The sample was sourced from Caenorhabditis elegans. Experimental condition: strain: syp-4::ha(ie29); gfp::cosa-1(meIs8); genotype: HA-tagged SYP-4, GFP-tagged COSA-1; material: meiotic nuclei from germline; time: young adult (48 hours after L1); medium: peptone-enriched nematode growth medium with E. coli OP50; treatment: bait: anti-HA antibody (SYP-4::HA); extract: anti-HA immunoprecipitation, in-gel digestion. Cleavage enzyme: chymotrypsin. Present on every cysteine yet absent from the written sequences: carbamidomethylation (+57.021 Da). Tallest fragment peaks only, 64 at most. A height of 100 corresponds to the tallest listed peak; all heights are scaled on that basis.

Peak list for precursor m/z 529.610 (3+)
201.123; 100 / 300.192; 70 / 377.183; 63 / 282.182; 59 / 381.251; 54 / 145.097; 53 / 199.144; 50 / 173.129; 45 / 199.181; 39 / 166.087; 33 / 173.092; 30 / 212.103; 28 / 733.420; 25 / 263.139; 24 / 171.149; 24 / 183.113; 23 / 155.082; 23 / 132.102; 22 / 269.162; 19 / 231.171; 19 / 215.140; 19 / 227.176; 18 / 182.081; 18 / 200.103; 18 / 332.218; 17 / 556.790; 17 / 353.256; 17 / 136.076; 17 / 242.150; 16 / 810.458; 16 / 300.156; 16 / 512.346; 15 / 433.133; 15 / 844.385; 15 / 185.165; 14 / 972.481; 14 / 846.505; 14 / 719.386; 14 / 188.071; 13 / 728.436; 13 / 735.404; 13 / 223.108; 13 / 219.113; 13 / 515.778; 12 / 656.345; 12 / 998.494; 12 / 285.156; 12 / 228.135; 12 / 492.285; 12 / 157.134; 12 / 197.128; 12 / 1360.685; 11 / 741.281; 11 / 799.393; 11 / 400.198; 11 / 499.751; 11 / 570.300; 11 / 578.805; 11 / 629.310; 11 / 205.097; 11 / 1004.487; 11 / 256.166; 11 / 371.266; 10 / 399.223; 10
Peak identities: 166.09: y1, 205.10: y2-18, 223.11: y2, 269.16: b5-18^2, 377.18: y4, 400.20: b7^2, 499.75: b9^2, 799.39: b7, 998.49: b9
Sequence: KSKNPEDAQLVPGGF (0.90)
PTMs: none
Molecular formula: C70H111N19O23
Monoisotopic mass: 1585.8100 Da
Explained intensity: 13%
Bond coverage: 5 of 14
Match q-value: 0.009
Species: Caenorhabditis elegans
Neutral mass: 1585.808 Da
Order not fixed by the main ion series: K1-D7, A8-Q9, L10-V11, P12-G13